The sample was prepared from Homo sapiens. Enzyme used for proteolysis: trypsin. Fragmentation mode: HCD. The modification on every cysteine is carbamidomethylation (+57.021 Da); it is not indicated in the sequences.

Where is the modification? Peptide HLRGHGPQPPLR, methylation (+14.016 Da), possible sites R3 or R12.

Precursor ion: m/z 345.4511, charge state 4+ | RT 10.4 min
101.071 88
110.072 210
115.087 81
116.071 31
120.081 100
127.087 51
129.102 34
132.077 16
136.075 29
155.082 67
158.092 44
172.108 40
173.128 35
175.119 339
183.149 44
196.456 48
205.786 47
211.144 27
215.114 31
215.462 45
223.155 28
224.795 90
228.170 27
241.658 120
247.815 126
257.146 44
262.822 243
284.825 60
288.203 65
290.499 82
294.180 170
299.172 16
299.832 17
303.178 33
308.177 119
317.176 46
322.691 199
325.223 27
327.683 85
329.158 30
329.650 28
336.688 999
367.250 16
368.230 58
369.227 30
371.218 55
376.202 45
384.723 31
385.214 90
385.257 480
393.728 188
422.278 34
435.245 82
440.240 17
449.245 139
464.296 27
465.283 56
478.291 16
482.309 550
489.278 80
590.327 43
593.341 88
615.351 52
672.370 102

Ion evidence (b6++ at 336.688, y3 at 385.257 and y4 at 482.309) fits R3, not R12. The residue carrying it is R3: HLR(+14.02)GHGPQPPLR.

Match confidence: firm
Annotation: 101.071 Imm-Q, 110.072 Imm-H, 127.087 internal GP-CO, 155.082 internal GP, 158.092 y1-NH3, 175.119 y1, 183.149 internal PL-CO, 205.786 b5+++, 211.144 internal PL, 223.155 a2, 224.795 b6+++, 241.658 y4++, 257.146 b7+++, 288.203 y2, 299.172 b5-H2O++, 299.832 b8+++, 308.177 b5++, 327.683 b6-H2O++, 336.688 b6++, 368.230 y3-NH3, 385.214 b7++, 385.257 y3, 440.240 b8-H2O++, 449.245 b8++, 464.296 y4-H2O, 465.283 y4-NH3, 478.291 b4, 482.309 y4, 593.341 y5-NH3, 615.351 b5, 672.370 b6